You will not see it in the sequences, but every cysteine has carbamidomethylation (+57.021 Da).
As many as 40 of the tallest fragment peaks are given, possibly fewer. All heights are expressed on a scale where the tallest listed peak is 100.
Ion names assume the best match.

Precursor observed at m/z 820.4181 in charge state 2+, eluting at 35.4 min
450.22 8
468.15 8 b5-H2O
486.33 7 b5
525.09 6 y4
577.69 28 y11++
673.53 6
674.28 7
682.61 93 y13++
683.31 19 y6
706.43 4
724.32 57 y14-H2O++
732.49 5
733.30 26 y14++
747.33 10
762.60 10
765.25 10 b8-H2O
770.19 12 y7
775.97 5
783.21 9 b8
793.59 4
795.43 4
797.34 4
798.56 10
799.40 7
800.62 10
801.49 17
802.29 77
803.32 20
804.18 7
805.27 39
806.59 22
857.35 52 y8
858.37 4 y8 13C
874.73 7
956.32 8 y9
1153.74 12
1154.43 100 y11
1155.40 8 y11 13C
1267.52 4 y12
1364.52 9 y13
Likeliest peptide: SSTPLPTVSSSAENTR[+6.0201] (prob. 0.99)
Precursor mass error: +3.7 ppm | Explained intensity: 61% | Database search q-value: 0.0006 | Measured neutral mass: 1638.822 Da | Order taken from the database: P6-T7, S11-A12, E13-R16

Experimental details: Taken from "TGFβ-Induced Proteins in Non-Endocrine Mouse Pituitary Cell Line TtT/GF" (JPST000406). Organism: Mus musculus. Recorded for this sample: strain: TtT/GF; material: cultured cells; silac mix: vehicle (light) and SB431542 TGFβ receptor I inhibitor (heavy); fraction: fraction 10. Digestion of the proteins employed trypsin. The instrument used was LTQ Orbitrap. Fragment m/z values are accurate only to about 0.5.